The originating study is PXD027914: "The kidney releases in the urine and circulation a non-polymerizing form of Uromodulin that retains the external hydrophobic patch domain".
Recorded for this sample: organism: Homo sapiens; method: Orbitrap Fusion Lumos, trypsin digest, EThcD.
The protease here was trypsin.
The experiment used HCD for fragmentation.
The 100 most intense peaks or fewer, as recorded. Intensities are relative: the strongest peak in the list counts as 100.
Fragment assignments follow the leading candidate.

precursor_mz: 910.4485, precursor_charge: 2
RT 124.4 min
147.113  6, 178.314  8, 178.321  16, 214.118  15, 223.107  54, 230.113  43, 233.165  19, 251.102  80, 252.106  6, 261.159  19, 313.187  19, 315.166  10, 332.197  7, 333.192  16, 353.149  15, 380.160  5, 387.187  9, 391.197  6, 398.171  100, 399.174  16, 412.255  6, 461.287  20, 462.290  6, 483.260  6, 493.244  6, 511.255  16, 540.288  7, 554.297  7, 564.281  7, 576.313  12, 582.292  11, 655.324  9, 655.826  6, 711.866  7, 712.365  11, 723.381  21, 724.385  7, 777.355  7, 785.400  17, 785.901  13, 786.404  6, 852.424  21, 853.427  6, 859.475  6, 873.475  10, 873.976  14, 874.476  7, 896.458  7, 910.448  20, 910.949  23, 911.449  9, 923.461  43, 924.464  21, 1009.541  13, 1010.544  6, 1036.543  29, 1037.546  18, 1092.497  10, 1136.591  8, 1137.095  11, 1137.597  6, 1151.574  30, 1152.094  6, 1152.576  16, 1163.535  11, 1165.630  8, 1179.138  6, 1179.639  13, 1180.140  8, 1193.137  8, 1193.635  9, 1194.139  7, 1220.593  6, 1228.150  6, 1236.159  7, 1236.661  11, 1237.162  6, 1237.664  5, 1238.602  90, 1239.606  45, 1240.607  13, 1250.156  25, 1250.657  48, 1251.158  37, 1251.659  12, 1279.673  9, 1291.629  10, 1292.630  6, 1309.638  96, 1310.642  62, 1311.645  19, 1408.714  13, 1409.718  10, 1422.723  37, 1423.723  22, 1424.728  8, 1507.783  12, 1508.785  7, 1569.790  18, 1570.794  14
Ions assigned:
147.113 → y1
223.107 → a2
233.165 → FL-CO internal
251.102 → b2
252.106 → b2 isotope
261.159 → FL internal
332.197 → FLA internal
333.192 → y2
380.160 → b3-H2O
387.187 → LASD internal
391.197 → FDK internal
398.171 → b3
399.174 → b3 isotope
461.287 → y3
462.290 → y3 isotope
483.260 → a4
493.244 → b4-H2O
511.255 → b4
554.297 → a5
564.281 → b5-H2O
576.313 → y4
582.292 → b5
655.324 → y11^2+
655.826 → y11^2+ isotope
711.866 → y12^2+
712.365 → y12^2+ isotope
723.381 → y5
724.385 → y5 isotope
785.400 → y13^2+
785.901 → y13^2+ isotope
786.404 → y13^2+ 2nd isotope
852.424 → y6
853.427 → y6 isotope
910.448 → parent^2+
910.949 → parent^2+ isotope
911.449 → parent^2+ 2nd isotope
923.461 → y7
924.464 → y7 isotope
1036.543 → y8
1037.546 → y8 isotope
1151.574 → y9
1152.576 → y9 isotope
1220.593 → y10-H2O
1238.602 → y10
1239.606 → y10 isotope
1240.607 → y10 2nd isotope
1291.629 → y11-H2O
1292.630 → y11-H2O isotope
1309.638 → y11
1310.642 → y11 isotope
1311.645 → y11 2nd isotope
1422.723 → y12
1423.723 → y12 isotope
1424.728 → y12 2nd isotope
1569.790 → y13
1570.794 → y13 isotope
Interpretation: SYFLASDIAEFDKWK (0.50) / SYFIASDIAEFDKWK (0.50)
I/L variants: identical fragment masses.
Neutral mass: 1818.882 Da